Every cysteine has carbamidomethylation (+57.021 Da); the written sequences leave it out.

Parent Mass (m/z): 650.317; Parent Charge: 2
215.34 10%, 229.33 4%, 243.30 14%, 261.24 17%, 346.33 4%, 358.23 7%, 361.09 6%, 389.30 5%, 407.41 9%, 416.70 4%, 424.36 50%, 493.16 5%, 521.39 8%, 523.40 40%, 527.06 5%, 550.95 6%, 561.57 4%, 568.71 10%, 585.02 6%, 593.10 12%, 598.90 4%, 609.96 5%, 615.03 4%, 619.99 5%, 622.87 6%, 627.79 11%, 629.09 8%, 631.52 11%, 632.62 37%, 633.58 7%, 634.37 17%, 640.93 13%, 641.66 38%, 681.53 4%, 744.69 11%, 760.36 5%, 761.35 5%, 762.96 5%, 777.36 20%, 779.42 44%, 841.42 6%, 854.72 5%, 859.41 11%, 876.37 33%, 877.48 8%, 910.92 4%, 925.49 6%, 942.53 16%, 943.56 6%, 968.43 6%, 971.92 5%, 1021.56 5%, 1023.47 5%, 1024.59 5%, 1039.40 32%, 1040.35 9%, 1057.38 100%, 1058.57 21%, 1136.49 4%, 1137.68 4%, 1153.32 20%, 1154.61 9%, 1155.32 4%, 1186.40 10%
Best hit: LEDYQQVYNK (confidence 99%)
Modified residues: none | Theoretical neutral mass: 1298.6143 Da | Matched intensity: 68% | Bonds covered: 8 of 9 | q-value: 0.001 | From protein: Peroxidase (M408DRAFT_328086, A0A0C3BGB0) | Protein positions: 111-120 | Neutral mass: 1298.619 Da
Peaks accounted for:
m/z 1057.38: y8
m/z 424.36: y3
m/z 779.42: y6
m/z 523.40: y4
m/z 641.66: parent-18(2+)
m/z 876.37: b7
m/z 1039.40: b8
m/z 1058.57: y8 iso1
m/z 1153.32: b9
m/z 777.36: b6
m/z 634.37: y5-17
m/z 261.24: y2
m/z 942.53: y7
m/z 243.30: b2 or y2-18
m/z 859.41: b7-17
m/z 215.34: a2
m/z 1186.40: y9
m/z 1040.35: b8 iso1
m/z 877.48: b7 iso1
m/z 521.39: b4
m/z 358.23: b3
m/z 925.49: y7-17
m/z 943.56: y7 iso1
m/z 760.36: b6-17
m/z 1021.56: b8-18
m/z 493.16: a4
m/z 1136.49: b9-17

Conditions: The sample material stems from Serendipita vermifera MAFF 305830. Sample conditions: method: 2D LC-MS/MS, LTQ Orbitrap. Digested with trypsin. Fragment m/z values are accurate only to about 0.5.